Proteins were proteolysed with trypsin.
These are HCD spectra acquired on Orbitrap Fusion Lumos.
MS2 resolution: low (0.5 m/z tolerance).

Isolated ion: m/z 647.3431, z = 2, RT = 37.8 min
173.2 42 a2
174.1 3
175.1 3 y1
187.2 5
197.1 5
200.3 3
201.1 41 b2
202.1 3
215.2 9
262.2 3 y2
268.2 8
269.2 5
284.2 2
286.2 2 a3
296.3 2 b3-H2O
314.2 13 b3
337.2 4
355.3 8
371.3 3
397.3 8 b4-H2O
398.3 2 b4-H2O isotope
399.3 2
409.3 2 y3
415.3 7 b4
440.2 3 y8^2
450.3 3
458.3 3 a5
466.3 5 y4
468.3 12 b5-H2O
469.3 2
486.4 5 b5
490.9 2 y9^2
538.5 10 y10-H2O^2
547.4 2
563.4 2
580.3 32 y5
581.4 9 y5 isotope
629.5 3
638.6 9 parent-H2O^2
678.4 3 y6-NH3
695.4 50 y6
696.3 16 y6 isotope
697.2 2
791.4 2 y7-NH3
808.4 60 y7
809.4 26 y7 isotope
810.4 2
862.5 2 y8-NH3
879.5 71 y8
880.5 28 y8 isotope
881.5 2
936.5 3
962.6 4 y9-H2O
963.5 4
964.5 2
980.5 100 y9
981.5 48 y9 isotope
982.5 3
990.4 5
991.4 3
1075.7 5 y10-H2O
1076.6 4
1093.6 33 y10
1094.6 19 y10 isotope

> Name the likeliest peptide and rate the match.
SLLTAIDNGFSR
Chance of being right: 99%

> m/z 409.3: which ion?
mz=409.3; ion=y3; description=the last 3 residues (FSR), charge 1+

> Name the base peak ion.
The annotation at m/z 980.5 is y9, which stands for the last 9 residues (TAIDNGFSR), charge 1+.